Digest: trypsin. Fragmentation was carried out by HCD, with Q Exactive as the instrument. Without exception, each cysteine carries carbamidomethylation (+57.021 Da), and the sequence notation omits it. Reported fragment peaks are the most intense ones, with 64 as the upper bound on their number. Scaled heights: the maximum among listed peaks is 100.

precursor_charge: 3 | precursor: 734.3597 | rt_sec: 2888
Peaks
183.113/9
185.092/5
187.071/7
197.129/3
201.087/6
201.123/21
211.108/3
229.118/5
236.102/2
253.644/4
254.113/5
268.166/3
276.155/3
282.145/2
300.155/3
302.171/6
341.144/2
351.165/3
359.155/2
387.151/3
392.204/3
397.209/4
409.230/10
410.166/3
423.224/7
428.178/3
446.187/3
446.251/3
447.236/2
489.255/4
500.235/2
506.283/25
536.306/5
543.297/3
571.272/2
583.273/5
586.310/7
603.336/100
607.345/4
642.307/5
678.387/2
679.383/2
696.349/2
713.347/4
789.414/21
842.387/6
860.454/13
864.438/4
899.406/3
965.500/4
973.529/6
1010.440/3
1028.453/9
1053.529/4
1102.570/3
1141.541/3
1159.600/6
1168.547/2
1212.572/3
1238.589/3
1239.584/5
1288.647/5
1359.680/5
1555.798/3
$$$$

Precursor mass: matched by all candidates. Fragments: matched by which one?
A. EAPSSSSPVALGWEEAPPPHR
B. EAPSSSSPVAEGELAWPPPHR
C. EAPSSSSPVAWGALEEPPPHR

The answer is B. b and y ions matched in the spectrum: 10 for A, 15 for B and 11 for C.

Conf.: 0.99
Annotation: {"409.230": "y3", "506.283": "y4", "253.644": "y4++", "603.336": "y5", "302.171": "y5++", "789.414": "y6", "860.454": "y7", "973.529": "y8", "1102.570": "y9", "1159.600": "y10", "1288.647": "y11", "1359.680": "y12", "1555.798": "y14", "201.087": "b2", "842.387": "b9", "392.204": "y3-NH3", "489.255": "y4-NH3", "586.310": "y5-NH3", "185.092": "int. PS", "187.071": "int. EG", "197.129": "int. PV", "268.166": "int. PVA", "282.145": "int. VAE-H2O", "300.155": "int. VAE", "359.155": "int. PSSS", "387.151": "int. AEGE", "397.209": "int. PVAE", "446.187": "int. PSSSS", "583.273": "int. PVAEGE"}